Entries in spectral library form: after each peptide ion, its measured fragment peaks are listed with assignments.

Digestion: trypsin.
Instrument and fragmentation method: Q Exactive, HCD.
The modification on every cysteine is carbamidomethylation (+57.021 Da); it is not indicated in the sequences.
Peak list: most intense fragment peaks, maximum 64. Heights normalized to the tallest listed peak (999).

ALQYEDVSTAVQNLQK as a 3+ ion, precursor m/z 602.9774
<peaks>
101.072(122) imm Q
104.053(73)
120.081(111)
129.103(71) y1-H2O
130.087(54) y1-NH3
136.076(83) imm Y
143.118(42)
147.113(113) y1
157.134(198) a2
169.134(182)
172.116(117)
175.120(35)
183.149(119)
185.129(89) b2
197.129(94)
199.181(42)
201.123(37)
211.145(108)
217.137(999)
227.176(34)
228.134(36)
230.114(49)
231.098(76)
242.150(40)
245.132(797)
247.105(35)
275.172(40) y2
313.188(84) b3
358.217(96)
408.142(63)
408.225(161)
424.219(398)
437.762(50)
440.214(54)
480.762(103)
502.301(79) y4
519.174(37)
523.253(137)
531.808(107)
536.194(36)
594.291(48)
613.331(83) y5-NH3
615.257(45)
630.358(134) y5
651.311(409)
720.323(62) b6
729.430(160) y6
750.377(163)
800.463(103) y7
801.478(35)
819.385(34) b7
829.424(59)
830.415(50)
833.396(52)
847.432(836)
851.472(66)
852.475(91)
874.519(86)
901.510(57) y8
952.524(48)
960.516(164)
961.504(111)
965.561(35)
988.549(50) y9
</peaks>
Est. probability: 0.99

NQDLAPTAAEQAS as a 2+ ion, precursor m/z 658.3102
<peaks>
101.071(313) imm Q
102.055(309) imm E
106.050(236) y1
110.072(100)
129.066(139)
132.077(235)
136.076(94)
147.077(100)
158.092(125)
159.078(64) y2-H2O
164.833(198)
164.850(191)
175.119(612)
177.088(307) y2
200.104(117)
201.087(355)
215.140(90)
226.083(248) b2-NH3
240.098(393)
243.109(547) b2
243.135(162)
258.109(212)
270.145(133) internal APT
271.176(154)
287.135(234) y3-H2O
288.117(82) y3-NH3
288.203(999)
305.146(128) y3
311.136(156) internal AEQ-H2O
329.148(211) internal AEQ
341.110(174) b3-NH3
341.182(178) internal APTA
358.136(770) b3
372.177(229)
382.211(114)
397.197(477)
400.176(175)
406.202(192)
417.246(488)
441.721(214)
452.214(111)
454.195(114) b4-NH3
470.225(494) internal PTAAE
471.222(641) b4
497.238(130)
514.262(112) a5
524.248(92) b5-H2O
525.229(160) b5-NH3
541.263(112)
542.258(555) b5
598.284(351) internal PTAAEQ
641.340(112)
642.345(356)
669.323(296)
722.352(91) b7-H2O
740.357(202) b7
756.352(143) y8-H2O
772.395(139)
774.364(359) y8
794.371(135) b8-NH3
811.400(292) b8
845.402(91) y9
865.410(91) b9-NH3
882.428(187) b9
</peaks>
Est. probability: 0.99

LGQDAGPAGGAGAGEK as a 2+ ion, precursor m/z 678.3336
<peaks>
101.072(270) imm Q
102.056(62) imm E
115.087(65)
129.103(75) y1-H2O
147.113(105) y1
171.113(100) b2
186.088(96) internal GQ
187.072(72) internal DA
188.139(62)
212.103(62)
226.119(611) internal AGP
244.093(145) internal QD
244.166(94)
258.109(78) internal AGE
279.134(449)
284.088(63)
289.152(51)
299.172(143) b3
300.158(49)
301.115(189) internal GQD
315.203(50)
333.179(77) y3
340.163(65)
355.125(74)
357.177(63)
372.149(77) internal GQDA
396.189(63) b4-H2O
397.176(41) b4-NH3
400.186(70)
407.707(74) y10++
414.198(166) b4
440.216(135)
457.242(41)
461.236(142) y5
468.213(50) b5-NH3
472.221(50)
484.762(160)
487.217(56)
497.237(41)
504.246(159)
532.275(53) y6
549.266(68)
571.288(75) y7-H2O
584.274(131) y14-H2O++
589.299(185) y7
600.311(92)
612.785(80) y15-H2O++
621.300(161) b7-H2O
646.318(367) y8
660.321(74)
661.301(57)
669.326(79) p-H2O++
717.358(92) y9
725.344(72)
728.378(58)
814.406(753) y10
871.429(999) y11
902.432(108)
942.466(396) y12
968.516(184)
1016.476(172)
1057.493(361) y13
1144.533(41)
1242.569(59) y15
</peaks>
Est. probability: 0.99

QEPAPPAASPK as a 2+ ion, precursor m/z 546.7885
<peaks>
102.055(132) imm E
127.050(84)
129.066(102)
129.102(159) y1-H2O
130.086(76) y1-NH3
133.043(212)
133.061(275)
141.103(153)
147.113(82) y1
167.082(90)
169.098(208)
173.092(226)
173.128(212)
175.119(105)
190.065(80)
195.077(141)
201.087(106)
201.123(125)
204.135(291)
212.103(294)
213.087(145)
218.060(272)
227.066(130)
230.114(342) a2
240.099(315) b2-H2O
241.081(139) b2-NH3
244.093(232)
244.165(95) y2
258.109(233) b2
301.096(241)
304.162(81)
315.166(96)
318.204(106)
319.108(533)
333.176(157)
334.193(683) y7++
338.136(156) b3-NH3
386.185(119)
387.171(81)
404.200(81)
414.182(93)
418.238(141) y9++
424.218(104) internal PPAAS
462.221(131)
505.272(75)
537.783(167) p-H2O++
538.264(246)
563.268(510)
570.322(162) y6
592.310(93)
618.342(125)
660.329(113)
662.335(747)
667.379(999) y7
738.413(106) y8
747.386(151)
775.423(316)
835.468(741) y9
848.436(335)
863.429(99)
876.467(243)
891.420(273)
933.489(177)
978.459(88)
</peaks>
Est. probability: 0.99